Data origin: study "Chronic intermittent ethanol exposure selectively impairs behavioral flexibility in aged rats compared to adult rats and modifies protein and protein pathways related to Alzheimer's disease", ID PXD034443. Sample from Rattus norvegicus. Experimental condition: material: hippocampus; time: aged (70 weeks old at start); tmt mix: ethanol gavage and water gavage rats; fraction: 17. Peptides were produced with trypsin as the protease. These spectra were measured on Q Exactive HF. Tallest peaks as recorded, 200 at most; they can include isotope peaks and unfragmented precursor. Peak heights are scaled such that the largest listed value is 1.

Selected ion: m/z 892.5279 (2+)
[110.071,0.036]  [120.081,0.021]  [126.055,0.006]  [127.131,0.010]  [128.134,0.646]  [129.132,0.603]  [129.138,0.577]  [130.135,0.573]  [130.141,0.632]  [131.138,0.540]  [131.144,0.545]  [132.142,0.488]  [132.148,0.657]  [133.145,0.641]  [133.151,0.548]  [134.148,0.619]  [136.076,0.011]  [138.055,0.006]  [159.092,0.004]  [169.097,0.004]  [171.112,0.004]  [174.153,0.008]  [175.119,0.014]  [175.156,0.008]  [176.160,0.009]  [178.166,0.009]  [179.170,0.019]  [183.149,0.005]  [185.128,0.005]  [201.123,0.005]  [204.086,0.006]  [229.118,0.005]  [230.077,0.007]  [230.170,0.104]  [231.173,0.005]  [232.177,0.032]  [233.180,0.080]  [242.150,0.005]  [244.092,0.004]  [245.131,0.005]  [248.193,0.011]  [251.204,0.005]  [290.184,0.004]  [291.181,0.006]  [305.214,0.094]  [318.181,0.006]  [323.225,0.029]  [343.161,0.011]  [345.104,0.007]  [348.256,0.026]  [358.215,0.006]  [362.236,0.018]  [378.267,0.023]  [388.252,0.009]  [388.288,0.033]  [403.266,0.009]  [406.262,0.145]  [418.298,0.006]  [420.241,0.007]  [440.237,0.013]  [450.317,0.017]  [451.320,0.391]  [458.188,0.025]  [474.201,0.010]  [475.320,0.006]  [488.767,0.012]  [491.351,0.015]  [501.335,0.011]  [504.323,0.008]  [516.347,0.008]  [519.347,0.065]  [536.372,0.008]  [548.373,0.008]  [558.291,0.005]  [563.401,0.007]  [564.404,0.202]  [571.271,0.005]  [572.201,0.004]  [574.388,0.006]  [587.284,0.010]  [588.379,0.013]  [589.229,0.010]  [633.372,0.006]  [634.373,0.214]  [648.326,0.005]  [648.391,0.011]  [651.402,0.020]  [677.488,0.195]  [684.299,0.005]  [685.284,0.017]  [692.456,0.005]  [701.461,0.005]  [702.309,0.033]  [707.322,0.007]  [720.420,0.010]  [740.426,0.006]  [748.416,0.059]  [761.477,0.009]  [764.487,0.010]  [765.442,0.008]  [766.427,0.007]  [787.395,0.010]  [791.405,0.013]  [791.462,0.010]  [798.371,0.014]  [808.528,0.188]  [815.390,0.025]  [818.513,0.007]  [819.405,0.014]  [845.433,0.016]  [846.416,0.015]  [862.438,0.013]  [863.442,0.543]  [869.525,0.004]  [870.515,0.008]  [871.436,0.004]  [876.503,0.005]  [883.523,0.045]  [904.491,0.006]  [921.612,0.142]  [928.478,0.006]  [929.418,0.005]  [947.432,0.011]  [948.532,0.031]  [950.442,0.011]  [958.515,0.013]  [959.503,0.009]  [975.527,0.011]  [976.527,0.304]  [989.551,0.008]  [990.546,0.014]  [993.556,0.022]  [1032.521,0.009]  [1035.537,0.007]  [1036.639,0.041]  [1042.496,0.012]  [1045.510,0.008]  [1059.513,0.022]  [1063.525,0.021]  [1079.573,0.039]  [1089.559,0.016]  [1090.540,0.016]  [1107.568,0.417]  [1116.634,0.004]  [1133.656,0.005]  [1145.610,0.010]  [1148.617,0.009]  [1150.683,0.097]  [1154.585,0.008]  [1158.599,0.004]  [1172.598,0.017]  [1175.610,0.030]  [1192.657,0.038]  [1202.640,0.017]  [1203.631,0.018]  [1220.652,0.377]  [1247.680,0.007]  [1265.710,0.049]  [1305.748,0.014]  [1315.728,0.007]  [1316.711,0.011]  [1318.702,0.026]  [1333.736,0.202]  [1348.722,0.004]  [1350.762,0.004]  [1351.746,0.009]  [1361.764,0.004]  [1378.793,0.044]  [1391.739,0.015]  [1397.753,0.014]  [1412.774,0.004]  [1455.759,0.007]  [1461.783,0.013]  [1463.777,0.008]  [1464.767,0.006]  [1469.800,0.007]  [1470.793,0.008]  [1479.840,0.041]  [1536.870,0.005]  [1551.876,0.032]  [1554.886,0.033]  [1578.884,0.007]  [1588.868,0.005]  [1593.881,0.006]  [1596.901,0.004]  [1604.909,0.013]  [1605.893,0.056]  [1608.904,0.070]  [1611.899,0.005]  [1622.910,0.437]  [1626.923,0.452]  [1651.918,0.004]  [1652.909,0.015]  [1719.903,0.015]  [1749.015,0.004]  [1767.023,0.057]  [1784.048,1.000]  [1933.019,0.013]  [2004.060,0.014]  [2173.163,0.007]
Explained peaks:
127.13 tag reporter
128.13 tag reporter
129.13 tag reporter
129.14 tag reporter
130.14 tag reporter
130.14 tag reporter
131.14 tag reporter
131.14 tag reporter
132.14 tag reporter
132.15 tag reporter
133.15 tag reporter
133.15 tag reporter
134.15 tag reporter
201.12 int(LD-CO)
229.12 int(LD)
230.08 int(DN)
245.13 int(IM)
305.21 tag ion
343.16 int(LDN)
345.10 int(DND)
358.22 int(IML)
378.27 a1
406.26 b1
451.32 y1
458.19 int(LDND)
474.20 int(NDIM)
491.35 a2
501.34 b2-H2O
519.35 b2
564.40 y2
634.37 b3
677.49 y3
720.42 a4
748.42 b4
808.53 y4
845.43 b5-H2O
846.42 b5-NH3
863.44 b5
883.52 prec-H2O^2
921.61 y5
948.53 a6
958.52 b6-H2O
959.50 b6-NH3
976.53 b6
1036.64 y6
1079.57 a7
1089.56 b7-H2O
1090.54 b7-NH3
1107.57 b7
1133.66 y7-NH3
1150.68 y7
1192.66 a8
1202.64 b8-H2O
1203.63 b8-NH3
1220.65 b8
1265.71 y8
1305.75 a9
1315.73 b9-H2O
1316.71 b9-NH3
1333.74 b9
1361.76 y9-NH3
1378.79 y9
1784.05 prec
Candidate sequences:
  [+304.2071]-TLDNDIMLIK[+304.2071]: 0.99
Theoretical neutral mass: 1783.0411 Da; Error: +0.1 ppm; Share of listed intensity explained: 82%; Bonds covered: 9 of 9; Observed mass: 1783.041 Da; Residues the ladder does not order: none